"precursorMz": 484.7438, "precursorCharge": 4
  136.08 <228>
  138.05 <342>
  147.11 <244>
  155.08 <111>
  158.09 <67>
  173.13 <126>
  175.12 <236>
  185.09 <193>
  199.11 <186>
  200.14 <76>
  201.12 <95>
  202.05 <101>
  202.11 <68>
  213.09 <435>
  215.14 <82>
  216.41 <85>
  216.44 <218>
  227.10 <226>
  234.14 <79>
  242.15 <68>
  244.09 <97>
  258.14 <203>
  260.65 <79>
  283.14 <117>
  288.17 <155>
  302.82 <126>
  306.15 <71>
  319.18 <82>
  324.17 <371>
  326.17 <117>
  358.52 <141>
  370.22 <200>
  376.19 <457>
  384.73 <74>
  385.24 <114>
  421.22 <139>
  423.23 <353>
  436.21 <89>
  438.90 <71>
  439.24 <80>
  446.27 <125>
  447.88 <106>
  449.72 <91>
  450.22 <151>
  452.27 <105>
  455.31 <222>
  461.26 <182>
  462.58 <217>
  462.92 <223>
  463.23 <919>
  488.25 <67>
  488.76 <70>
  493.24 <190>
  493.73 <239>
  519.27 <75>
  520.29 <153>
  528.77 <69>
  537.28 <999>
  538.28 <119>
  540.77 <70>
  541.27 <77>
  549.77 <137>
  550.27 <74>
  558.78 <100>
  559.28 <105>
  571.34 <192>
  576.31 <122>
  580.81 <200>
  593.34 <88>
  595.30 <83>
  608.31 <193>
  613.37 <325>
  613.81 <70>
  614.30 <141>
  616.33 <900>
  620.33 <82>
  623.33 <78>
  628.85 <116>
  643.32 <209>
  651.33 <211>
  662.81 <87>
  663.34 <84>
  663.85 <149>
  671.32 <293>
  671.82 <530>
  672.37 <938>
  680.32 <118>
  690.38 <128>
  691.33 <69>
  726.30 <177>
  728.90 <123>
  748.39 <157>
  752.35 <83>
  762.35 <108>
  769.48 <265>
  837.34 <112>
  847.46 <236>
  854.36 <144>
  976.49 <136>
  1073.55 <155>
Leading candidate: SVHVPMPDPEVQERTSK
Confidence: confident
PTMs: none | Formula: C82H134N24O28S | Monoisotopic mass: 1934.9520 Da | Precursor error: -3.1 ppm | Explained intensity: 21% | Organism: Mus musculus | Precursor neutral mass: 1934.946 Da
Fragment ions: 147.11 y1, 234.14 y2, 620.33 y5, 847.46 y7, 488.76 y8^2, 1073.55 y9, 537.28 y9^2, 358.52 y9^3, 643.32 y11^2, 324.17 b3, 423.23 b4, 520.29 b5, 260.65 b5^2, 651.33 b6, 326.17 b6^2, 748.39 b7, 528.77 y9-17^2, 306.15 b3-18

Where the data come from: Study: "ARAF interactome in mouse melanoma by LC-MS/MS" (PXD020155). Source species: Mus musculus. Experimental condition: strain: NRAS-mutated mouse melanoma cells; material: cultured melanoma cells; medium: HAM F-12 with 10% fetal bovine serum; extract: anti-ARAF immunoprecipitation, on-bead tryptic digest. Cleaved with trypsin. Instrument: Q Exactive HF-X (fragmentation by HCD).